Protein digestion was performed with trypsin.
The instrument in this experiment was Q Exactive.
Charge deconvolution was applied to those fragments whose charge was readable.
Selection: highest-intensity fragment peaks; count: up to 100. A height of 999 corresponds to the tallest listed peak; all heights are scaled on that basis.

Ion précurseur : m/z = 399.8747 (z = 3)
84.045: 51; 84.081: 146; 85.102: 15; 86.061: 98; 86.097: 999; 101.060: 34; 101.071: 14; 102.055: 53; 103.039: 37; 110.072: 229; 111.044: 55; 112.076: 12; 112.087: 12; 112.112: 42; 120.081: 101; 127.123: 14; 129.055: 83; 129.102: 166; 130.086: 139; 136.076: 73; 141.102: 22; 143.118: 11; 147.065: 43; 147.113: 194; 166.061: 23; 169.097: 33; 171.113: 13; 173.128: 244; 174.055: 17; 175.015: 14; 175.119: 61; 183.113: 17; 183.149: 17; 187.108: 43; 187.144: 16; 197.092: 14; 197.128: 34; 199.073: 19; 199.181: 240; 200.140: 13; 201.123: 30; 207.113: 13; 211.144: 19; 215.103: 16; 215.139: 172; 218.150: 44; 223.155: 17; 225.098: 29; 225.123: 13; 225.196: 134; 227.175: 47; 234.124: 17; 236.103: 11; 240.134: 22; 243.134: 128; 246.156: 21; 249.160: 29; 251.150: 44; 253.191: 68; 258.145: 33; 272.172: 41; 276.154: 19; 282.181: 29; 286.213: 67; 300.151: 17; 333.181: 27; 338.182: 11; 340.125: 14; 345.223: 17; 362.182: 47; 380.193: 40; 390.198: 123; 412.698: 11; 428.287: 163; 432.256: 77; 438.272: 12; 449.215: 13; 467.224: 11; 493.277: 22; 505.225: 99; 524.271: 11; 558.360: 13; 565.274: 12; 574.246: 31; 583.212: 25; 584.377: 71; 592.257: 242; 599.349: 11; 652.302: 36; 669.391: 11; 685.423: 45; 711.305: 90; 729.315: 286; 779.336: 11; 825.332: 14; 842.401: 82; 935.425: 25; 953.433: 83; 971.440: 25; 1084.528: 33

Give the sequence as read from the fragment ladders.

For precursor m/z 399.8747 and charge 3+: neutral mass 1196.602 Da.

y series | from C-terminus | start H2O + H+ (19.018):
y1 147.113: +128.095 = K
y2 276.154: +129.041 = E
y3 333.181: +57.027 = G
y4 390.198: +57.017 = G
y5 505.225: +115.027 = a mass that would fit D
y6 592.257: +87.032 = S
y7 729.315: +137.058 = H
y8 842.401: +113.086 = L/I
y9 971.440: +129.039 = E
y10 1084.528: +113.088 = L/I
End of the y ladder to MH+: 113.08 = L/I

Sequence with mass gaps: LLELHS[115.027]GGEK. Any L could be I.

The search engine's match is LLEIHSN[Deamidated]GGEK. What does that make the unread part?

- N[Deamidated]: calculated 115.027, observed 115.027
Peptide mass: 1196.604 Da (calculated).

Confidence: 0.99
Peak identities:
147.113  y1
276.154  y2
333.181  y3
390.198  y4
505.225  y5
592.257  y6
729.315  y7
842.401  y8
971.440  y9
1084.528  y10
362.182  y10^3
227.175  b2
129.102  y1-H2O
130.086  y1-NH3
258.145  y2-H2O
574.246  y6-H2O
711.305  y7-H2O
412.698  y8-H2O^2
953.433  y9-H2O
199.181  a2
215.139  LE-CO internal
223.155  IH-CO internal
225.098  HS internal
225.123  LE-H2O internal
243.134  LE internal
251.150  IH internal
338.182  IHS internal
340.125  HSN[Deamidated] internal
380.193  EIH internal
467.224  EIHS internal
493.277  LEIH internal
84.045  immonium E-H2O
84.081  immonium K-NH3
86.097  immonium L/I
102.055  immonium E
110.072  immonium H